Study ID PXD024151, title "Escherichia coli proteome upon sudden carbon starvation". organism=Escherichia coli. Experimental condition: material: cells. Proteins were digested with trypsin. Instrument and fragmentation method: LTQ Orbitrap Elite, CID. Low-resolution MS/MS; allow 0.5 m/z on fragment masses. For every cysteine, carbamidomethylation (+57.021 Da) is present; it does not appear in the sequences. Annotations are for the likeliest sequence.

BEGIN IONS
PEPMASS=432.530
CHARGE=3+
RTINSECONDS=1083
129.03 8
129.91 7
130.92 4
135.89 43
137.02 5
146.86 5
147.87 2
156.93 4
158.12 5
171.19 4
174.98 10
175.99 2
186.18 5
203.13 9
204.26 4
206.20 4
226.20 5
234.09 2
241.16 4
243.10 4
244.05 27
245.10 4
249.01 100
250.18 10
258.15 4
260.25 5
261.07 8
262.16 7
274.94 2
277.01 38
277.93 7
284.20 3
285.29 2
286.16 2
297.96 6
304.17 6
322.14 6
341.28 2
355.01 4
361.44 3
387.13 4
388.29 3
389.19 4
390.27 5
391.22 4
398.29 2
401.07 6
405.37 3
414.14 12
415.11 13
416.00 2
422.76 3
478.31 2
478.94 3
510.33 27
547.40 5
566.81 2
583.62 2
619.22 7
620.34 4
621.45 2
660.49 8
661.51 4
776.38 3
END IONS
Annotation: 174.98 y1 | 322.14 y2 | 776.38 y6 | 510.33 y8^2 | 277.01 b2 | 414.14 b7-18^2 | 249.01 a2 | 135.89 imm(Y)
Proposed sequence: YLNESTHEM(+15.99)R
Confidence: 99%
Bond coverage: 4 of 9
Observed mass: 1294.568 Da
Order not shown by the fragments: Y1-L2, N3-E4, S5-E8